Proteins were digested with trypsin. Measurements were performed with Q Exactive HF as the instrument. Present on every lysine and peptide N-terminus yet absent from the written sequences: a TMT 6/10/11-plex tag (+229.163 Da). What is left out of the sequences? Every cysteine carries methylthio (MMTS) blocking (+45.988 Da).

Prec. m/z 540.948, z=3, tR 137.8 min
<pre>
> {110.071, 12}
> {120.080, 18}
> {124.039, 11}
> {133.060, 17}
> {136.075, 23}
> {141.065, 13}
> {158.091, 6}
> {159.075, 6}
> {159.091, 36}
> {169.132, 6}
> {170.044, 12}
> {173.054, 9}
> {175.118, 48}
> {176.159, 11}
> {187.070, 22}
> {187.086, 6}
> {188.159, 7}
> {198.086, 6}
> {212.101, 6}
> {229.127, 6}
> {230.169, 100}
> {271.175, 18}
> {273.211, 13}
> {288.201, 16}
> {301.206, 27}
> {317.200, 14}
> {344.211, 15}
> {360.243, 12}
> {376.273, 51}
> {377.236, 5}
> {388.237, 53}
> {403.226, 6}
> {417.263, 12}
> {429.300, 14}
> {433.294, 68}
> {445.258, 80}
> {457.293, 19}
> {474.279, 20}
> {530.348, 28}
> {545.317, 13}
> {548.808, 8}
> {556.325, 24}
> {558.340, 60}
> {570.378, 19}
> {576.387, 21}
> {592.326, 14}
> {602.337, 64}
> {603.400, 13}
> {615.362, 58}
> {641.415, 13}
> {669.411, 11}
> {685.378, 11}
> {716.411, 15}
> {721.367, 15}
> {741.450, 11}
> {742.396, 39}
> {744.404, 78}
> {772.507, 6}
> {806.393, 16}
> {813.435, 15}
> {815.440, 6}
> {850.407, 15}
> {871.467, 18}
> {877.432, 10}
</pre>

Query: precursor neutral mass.
M = (m/z − 1.00728) × 3 = 1619.822 Da.

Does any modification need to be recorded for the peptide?
Yes. Present: oxidation on M9.

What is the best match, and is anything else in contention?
{"ASGLGEAGM[Oxidation]GAWLR": "99%"}

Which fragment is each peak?
y1-NH3 = 158.091 | GE-CO internal = 159.075 | immonium W = 159.091 | y1 = 175.118 | GE internal = 187.070 | y3-NH3^2+ = 229.127 | cleaved tag = 230.169 | y2-NH3 = 271.175 | a1 = 273.211 | y2 = 288.201 | b1 = 301.206 | a2 = 360.243 | b2 = 388.237 | a3 = 417.263 | b3 = 445.258 | y3 = 474.279 | a4 = 530.348 | y4 = 545.317 | b4 = 558.340 | y5 = 602.337 | b5 = 615.362 | y6-CH4SO = 685.378 | a6 = 716.411 | y7-CH4SO = 742.396 | b6 = 744.404 | y7 = 806.393 | y8-CH4SO = 813.435 | b7 = 815.440 | y8 = 877.432

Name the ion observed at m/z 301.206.
m/z 301.206 is labelled b1, which refers to the first residue (A), charge 1+.

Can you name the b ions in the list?
b1, b2, b3, b4, b5, b6 and b7.

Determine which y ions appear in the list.
y1, y2, y3, y4, y5, y7 and y8.

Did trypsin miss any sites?
No missed cleavages.